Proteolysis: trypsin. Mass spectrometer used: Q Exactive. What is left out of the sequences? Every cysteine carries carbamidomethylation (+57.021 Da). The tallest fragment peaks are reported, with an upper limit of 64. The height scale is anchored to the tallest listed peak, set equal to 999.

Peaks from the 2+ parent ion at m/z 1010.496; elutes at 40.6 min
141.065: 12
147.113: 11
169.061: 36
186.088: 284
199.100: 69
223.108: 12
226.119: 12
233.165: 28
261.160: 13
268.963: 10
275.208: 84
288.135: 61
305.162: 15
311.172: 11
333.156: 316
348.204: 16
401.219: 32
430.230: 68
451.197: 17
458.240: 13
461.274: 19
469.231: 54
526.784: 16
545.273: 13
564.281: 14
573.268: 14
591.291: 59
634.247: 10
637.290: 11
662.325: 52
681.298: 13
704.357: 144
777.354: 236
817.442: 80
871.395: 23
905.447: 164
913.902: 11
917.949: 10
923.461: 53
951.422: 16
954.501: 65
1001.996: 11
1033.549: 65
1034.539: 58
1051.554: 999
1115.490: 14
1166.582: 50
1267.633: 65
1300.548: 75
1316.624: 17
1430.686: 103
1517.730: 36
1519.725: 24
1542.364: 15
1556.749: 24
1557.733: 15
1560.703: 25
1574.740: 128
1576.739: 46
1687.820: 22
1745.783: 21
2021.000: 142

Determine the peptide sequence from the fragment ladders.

The precursor appears at m/z 1010.496 with charge 2+; its neutral mass is 2018.977 Da.

y ladder, starting at 19.018 for water plus a proton, read from the C-terminus:
y1 147.113: +128.095 = K
y2 275.208: +128.095 = K
y? 461.274: +186.066 = a gap that fits W, or A + D, or E + G (order open)
y? 704.357: +243.083 = a gap that fits D + Q, or E + N, or G + W (order open)
y? 817.442: +113.085 = L/I
y? 954.501: +137.059 = H
y? 1051.554: +97.053 = P
y? 1166.582: +115.028 = D
y? 1267.633: +101.051 = T
y? 1517.730: +250.097 = a gap that fits S + Y (order open)
y? 1574.740: +57.010 = G
y? 1687.820: +113.080 = L/I
From the final y ion to the full peptide (MH+): 332.16 = an open gap

The b series goes from the N-terminus, and its starting value is a proton (1.007):
b2 186.088: +185.081 = a gap that fits A + N, or G + Q (order open)
b3 333.156: +147.068 = F
b? 1316.624: +983.468 = an open gap
b? 1430.686: +114.062 = N
b? 1745.783: +315.097 = an open gap
Between the last b ion and the whole peptide (MH+ - H2O): 256.19 = possibly K + K

b 1430.686 plus y 461.274 differs from the neutral mass plus two protons by 129.03 = E

These steps get as far as [185.081]FLG[250.097]TDPHLNE[186.066]KK, leaving the gaps open. Read L as L or I.

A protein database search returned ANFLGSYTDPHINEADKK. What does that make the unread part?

AN accounts for the 185.081 gap (calc. 185.080).
SY accounts for the 250.097 gap (calc. 250.095).
AD accounts for the 186.066 gap (calc. 186.064).
Calculated mass 2018.970 Da; observed 2018.977 Da.

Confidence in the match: confident, 99%
Peak annotations: y1 (147.113) | b2-NH3 (169.061) | b2 (186.088) | int FL-CO (233.165) | int FL (261.160) | y2 (275.208) | a3 (305.162) | b3 (333.156) | int PHI (348.204) | int TDPH (451.197) | y4 (461.274) | b6-NH3 (573.268) | int PHINE (591.291) | int PHINEA (662.325) | y6 (704.357) | y7 (817.442) | y16++ (917.949) | b9-H2O (951.422) | y8 (954.501) | y9-H2O (1033.549) | y9-NH3 (1034.539) | y9 (1051.554) | y10 (1166.582) | y11 (1267.633) | b12 (1316.624) | b13 (1430.686) | y13 (1517.730) | y14-H2O (1556.749) | y14-NH3 (1557.733) | y14 (1574.740) | y15 (1687.820) | b16 (1745.783)